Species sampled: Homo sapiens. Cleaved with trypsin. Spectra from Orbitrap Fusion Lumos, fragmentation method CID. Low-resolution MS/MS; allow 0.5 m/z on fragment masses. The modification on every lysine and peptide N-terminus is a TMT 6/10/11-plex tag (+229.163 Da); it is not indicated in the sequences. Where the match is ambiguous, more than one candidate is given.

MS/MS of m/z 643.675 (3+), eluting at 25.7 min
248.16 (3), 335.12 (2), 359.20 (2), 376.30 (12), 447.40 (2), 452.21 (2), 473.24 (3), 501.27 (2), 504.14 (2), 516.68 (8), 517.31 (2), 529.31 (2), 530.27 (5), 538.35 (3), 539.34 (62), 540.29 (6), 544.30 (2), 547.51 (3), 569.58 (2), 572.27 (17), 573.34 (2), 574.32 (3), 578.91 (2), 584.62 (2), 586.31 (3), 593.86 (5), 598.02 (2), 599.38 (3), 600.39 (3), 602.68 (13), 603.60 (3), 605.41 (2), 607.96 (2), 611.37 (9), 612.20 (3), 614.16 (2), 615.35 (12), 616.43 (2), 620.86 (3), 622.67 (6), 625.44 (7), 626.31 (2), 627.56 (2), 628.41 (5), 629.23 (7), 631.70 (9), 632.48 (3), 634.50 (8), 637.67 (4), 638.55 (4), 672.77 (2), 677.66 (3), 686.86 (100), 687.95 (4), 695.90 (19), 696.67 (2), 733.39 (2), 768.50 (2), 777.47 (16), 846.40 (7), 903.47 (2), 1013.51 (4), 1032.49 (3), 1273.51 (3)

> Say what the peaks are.
376.30 y1
452.21 b6++
539.34 y2
540.29 y2 iso1
574.32 b8++
586.31 b3-H2O
602.68 b9++
686.86 b11-H2O++
695.90 b11++
733.39 b4
777.47 b12++
846.40 b5
903.47 b6
1032.49 b7

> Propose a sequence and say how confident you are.
VQM[Oxidation]ELGEDGSVYK [confident]